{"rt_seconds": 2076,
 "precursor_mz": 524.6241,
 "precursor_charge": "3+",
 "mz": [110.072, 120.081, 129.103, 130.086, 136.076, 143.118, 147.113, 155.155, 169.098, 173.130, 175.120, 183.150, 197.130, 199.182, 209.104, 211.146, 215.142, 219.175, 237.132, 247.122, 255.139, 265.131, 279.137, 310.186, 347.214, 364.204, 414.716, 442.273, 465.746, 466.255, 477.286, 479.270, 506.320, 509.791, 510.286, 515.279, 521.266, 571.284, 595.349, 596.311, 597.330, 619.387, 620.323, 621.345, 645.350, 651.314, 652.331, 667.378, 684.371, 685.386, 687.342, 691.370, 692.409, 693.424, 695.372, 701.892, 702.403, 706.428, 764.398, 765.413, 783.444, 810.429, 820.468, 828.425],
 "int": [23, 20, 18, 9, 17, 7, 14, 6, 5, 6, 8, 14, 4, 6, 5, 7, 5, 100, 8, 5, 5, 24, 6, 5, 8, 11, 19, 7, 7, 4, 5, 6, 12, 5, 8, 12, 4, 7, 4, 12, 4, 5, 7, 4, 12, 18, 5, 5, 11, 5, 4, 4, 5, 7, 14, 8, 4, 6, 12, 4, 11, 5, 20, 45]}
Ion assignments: 147.113: y1 +K, 479.270: y5, 651.314: y7 +GD, 764.398: y8 +I, 596.311: b5, 695.372: b6 +V, 129.103: y1-H2O, 130.086: y1-NH3, 197.130: a2, 667.378: a6, 120.081: immonium F
Putative peptide: [+27.9949]-VPKENVLIGDGAGFK
ID confidence: 0.50
Runners-up: VPK[+27.9949]ENVLIGDGAGFK [0.35]
Protein: Medium-chain specific acyl-CoA dehydrogenase, mitochondrial (ACADM, P11310)
Residues: 257-271
Precursor neutral mass: 1570.850 Da

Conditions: The sample under study is from Homo sapiens. Experimental condition: material: kidney biopsy, formalin-fixed paraffin-embedded; clinical group: focal segmental glomerulosclerosis (children). Proteolysis was carried out with trypsin. MS2 spectra: HCD, acquired on Q Exactive HF.